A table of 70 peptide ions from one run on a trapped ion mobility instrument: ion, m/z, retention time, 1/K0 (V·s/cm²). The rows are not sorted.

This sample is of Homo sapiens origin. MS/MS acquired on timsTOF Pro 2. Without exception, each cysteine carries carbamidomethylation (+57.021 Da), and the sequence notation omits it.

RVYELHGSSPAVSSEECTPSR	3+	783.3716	39.6	0.954
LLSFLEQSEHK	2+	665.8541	59.2	1.025
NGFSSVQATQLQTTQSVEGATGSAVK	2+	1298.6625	65.4	1.344
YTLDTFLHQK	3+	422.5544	61.5	0.791
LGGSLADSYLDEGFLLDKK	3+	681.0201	82.9	0.948
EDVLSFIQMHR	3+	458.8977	76.1	0.783
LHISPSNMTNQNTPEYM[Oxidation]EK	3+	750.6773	50.6	0.935
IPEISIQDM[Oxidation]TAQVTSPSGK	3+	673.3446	66.2	0.956
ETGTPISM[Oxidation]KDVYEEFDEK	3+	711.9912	60.8	0.921
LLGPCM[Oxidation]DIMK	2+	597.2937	58.9	0.940
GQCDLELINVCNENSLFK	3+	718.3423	84.9	0.992
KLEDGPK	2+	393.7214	56.0	0.778
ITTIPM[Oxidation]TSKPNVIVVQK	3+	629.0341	56.6	0.874
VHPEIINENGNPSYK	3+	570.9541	42.9	0.821
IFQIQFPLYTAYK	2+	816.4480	94.2	1.069
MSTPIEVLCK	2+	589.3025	64.5	0.922
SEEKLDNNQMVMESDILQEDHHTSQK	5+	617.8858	56.6	0.931
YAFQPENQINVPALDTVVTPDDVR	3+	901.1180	90.5	0.962
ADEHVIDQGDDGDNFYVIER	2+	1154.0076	65.6	1.237
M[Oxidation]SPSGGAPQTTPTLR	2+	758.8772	40.1	1.017
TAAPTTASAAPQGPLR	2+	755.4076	45.0	1.033
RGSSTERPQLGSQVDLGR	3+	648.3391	40.4	0.914
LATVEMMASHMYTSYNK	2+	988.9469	68.0	1.248
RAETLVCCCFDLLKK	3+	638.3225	62.7	0.927
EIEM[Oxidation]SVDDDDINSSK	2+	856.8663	43.7	1.068
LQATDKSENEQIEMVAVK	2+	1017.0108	54.3	1.268
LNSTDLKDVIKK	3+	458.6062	45.6	0.758
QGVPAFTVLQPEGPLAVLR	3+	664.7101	98.5	0.950
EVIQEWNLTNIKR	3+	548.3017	63.9	0.865
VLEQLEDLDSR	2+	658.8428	64.1	0.977
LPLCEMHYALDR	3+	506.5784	62.0	0.829
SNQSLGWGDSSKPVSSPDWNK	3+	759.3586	58.1	0.928
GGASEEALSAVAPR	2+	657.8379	52.8	1.039
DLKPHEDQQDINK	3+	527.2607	27.7	0.826
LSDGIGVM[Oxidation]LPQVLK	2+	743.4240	82.0	1.033
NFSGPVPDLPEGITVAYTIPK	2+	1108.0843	92.7	1.250
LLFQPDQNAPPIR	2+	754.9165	69.5	1.039
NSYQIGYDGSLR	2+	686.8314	55.7	1.005
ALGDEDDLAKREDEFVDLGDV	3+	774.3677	82.4	0.950
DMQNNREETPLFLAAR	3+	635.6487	64.4	0.934
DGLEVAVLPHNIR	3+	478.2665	67.5	0.842
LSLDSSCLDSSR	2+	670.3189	55.3	0.992
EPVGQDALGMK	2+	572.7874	46.9	0.920
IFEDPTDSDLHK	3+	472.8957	47.0	0.825
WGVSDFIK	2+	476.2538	76.1	0.853
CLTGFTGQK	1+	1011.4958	39.1	1.197
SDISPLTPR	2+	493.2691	47.1	0.863
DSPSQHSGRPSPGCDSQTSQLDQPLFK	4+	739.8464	54.4	1.013
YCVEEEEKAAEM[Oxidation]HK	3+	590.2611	34.3	0.894
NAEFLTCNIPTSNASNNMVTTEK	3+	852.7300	69.3	0.998
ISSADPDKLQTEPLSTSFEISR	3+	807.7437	70.5	0.965
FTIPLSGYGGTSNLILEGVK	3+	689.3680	94.1	0.961
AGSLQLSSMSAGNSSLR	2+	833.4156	58.8	1.085
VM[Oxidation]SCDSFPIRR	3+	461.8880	40.4	0.803
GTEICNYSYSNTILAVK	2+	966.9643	71.6	1.174
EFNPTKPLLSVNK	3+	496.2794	59.9	0.855
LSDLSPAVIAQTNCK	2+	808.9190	61.4	1.085
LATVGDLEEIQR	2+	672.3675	62.4	0.991
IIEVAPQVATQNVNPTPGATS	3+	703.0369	72.0	0.918
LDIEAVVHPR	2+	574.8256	59.6	0.966
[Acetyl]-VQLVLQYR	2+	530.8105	90.5	0.911
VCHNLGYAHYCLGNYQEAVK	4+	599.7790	55.7	0.942
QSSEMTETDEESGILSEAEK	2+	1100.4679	61.7	1.206
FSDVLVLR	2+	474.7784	67.1	0.853
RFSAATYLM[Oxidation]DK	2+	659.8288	47.1	0.990
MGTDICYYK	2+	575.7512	49.4	0.912
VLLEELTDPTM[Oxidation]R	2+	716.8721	71.5	1.028
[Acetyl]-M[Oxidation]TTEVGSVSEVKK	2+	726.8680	42.0	1.053
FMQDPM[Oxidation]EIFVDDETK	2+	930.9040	74.7	1.144
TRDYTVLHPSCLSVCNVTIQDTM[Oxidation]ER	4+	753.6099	66.2	1.029